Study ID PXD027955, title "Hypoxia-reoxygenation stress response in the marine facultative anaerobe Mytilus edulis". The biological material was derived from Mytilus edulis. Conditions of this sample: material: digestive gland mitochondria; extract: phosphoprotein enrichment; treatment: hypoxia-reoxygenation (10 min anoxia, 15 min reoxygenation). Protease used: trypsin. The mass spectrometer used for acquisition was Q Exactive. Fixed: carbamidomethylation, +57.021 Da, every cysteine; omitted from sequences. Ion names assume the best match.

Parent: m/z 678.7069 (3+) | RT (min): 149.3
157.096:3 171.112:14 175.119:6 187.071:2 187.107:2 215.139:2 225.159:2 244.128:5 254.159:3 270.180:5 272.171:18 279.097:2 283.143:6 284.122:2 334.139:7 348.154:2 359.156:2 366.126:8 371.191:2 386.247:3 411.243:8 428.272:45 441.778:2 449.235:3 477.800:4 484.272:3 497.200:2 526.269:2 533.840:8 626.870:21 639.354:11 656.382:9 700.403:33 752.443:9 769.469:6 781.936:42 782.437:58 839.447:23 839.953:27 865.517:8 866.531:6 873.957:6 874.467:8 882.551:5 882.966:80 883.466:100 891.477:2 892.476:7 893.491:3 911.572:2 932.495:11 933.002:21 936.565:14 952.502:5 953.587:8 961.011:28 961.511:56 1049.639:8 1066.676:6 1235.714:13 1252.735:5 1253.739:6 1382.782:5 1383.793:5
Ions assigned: 175.119 = y1 +R; 272.171 = y2 +P; 428.272 = y3 +R; 656.382 = y5 +LD; 769.469 = y6 +I; 882.551 = y7 +L; 441.778 = y7(2+); 953.587 = y8 +A; 1066.676 = y9 +I; 533.840 = y9(2+); 1252.735 = y11 +GE; 626.870 = y11(2+); 700.403 = y12(2+) +F; 781.936 = y13(2+) +Y; 839.447 = y14(2+) +D; 882.966 = y15(2+) +S; 932.495 = y16(2+) +V; 961.011 = y17(2+) +G; 171.112 = b2 +LG; 270.180 = b3 +V; 254.159 = y2-H2O; 411.243 = y3-NH3; 526.269 = y4-NH3; 639.354 = y5-NH3; 752.443 = y6-NH3; 865.517 = y7-NH3; 936.565 = y8-NH3; 1049.639 = y9-NH3; 1235.714 = y11-NH3; 1382.782 = y12-NH3; 873.957 = y15-H2O(2+); 952.502 = y17-NH3(2+); 157.096 = internal GV; 187.071 = internal GE; 187.107 = internal VS; 244.128 = internal GVS; 279.097 = internal DY; 334.139 = internal FGE; 359.156 = internal GVSD; 366.126 = internal SDY; 371.191 = internal GEIA; 497.200 = internal YFGE; 782.437 = y13(2+) M+1; 839.953 = y14(2+) M+1; 883.466 = y15(2+) M+1; 933.002 = y16(2+) M+1; 961.511 = y17(2+) M+1; 1253.739 = y11 M+1; 1383.793 = y12-NH3 M+1
ID: LGVSDYFGEIALILDRPR
Estimated probability: 99%
Competing matches: nothing close
Molecular formula: C93H148N24O27
Calculated monoisotopic mass: 2033.0946 Da
Mass error: +2.1 ppm
Intensity explained: 93%
Cleavages seen: 15 of 17
Source protein: PRKAR (MEDL_32287, A0A8S3SAD6)
Location: 209-226
Observed mass: 2033.099 Da
Residues the ladder does not order: G8-E9, L14-D15